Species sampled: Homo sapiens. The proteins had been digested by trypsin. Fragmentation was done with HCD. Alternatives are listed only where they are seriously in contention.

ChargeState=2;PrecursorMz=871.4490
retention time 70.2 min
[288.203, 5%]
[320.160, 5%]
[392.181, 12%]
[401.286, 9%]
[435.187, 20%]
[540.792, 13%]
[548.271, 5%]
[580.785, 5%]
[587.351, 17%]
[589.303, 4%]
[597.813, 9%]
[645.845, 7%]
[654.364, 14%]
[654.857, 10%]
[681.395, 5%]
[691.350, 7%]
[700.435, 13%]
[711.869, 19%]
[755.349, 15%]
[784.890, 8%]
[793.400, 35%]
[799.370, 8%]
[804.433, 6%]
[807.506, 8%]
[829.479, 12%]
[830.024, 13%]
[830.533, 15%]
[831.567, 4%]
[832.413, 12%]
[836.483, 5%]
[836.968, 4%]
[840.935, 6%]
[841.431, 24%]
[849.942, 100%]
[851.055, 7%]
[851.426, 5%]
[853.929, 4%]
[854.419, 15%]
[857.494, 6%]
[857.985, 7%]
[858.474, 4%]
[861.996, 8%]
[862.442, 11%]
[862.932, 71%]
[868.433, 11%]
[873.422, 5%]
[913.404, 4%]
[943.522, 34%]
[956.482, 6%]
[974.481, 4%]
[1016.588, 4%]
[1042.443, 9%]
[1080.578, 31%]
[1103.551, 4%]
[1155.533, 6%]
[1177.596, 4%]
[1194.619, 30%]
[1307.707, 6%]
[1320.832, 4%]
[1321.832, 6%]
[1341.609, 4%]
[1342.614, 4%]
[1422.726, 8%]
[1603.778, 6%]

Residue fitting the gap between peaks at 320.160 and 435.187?
Delta = 115.027; match: aspartate (D) (residue mass 115.027).

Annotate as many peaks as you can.
- 288.203: y2
- 401.286: y3
- 587.351: y5
- 700.435: y6
- 829.479: y7
- 943.522: y8
- 1080.578: y9
- 540.792: y9(2+)
- 1194.619: y10
- 597.813: y10(2+)
- 1307.707: y11
- 1422.726: y12
- 711.869: y12(2+)
- 793.400: y13(2+)
- 320.160: b2
- 435.187: b3
- 548.271: b4
- 799.370: b6
- 1155.533: b9
- 1341.609: b11
- 1177.596: y10-NH3
- 589.303: y10-NH3(2+)
- 645.845: y11-NH3(2+)
- 784.890: y13-NH3(2+)
- 862.442: precursor-H2O(2+)
- 862.932: precursor-NH3(2+)
- 392.181: int(YDL)
- 1342.614: b11 isotope

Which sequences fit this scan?
[+43.0058]-LYDLNHNEIGELIR
Conf.: 0.99

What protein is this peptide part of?
U5 small nuclear ribonucleoprotein 200 kDa helicase (SNRNP200, O75643), residues 1153 to 1166.

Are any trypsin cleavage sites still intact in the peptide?
It has none.